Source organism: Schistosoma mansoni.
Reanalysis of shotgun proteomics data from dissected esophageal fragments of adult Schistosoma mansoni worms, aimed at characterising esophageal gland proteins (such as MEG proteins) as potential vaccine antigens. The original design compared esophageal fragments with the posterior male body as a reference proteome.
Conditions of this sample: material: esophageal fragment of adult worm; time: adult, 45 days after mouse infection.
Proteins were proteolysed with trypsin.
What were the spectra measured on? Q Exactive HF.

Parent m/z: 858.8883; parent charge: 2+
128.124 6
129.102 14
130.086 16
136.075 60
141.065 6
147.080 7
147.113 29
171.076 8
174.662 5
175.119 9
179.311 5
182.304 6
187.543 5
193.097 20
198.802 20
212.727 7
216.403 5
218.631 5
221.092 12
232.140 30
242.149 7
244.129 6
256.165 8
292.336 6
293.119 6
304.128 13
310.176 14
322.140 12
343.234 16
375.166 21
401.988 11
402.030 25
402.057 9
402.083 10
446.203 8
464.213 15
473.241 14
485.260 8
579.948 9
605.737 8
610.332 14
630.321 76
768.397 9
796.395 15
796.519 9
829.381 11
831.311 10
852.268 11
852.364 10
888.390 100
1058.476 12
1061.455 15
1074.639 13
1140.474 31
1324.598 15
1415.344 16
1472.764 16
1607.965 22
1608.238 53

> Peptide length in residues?
Residues: 15.

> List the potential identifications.
GYTAAIDHPSC[+57.0215]AYYK (0.99)

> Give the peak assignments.
129.102: y1-H2O; 130.086: y1-NH3; 136.075: Y immonium; 147.113: y1; 193.097: a2; 221.092: b2; 244.129: int. TAA; 256.165: int. AAI; 304.128: b3-H2O; 310.176: y2; 322.140: b3; 375.166: b4-H2O; 446.203: b5-H2O; 464.213: b5; 473.241: y3; 829.381: b8; 888.390: y7; 1140.474: y9; 1324.598: y11

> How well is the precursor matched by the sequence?
Referenced to the computed m/z of 858.8880, the error is +0.4 ppm.

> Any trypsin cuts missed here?
Count: 0.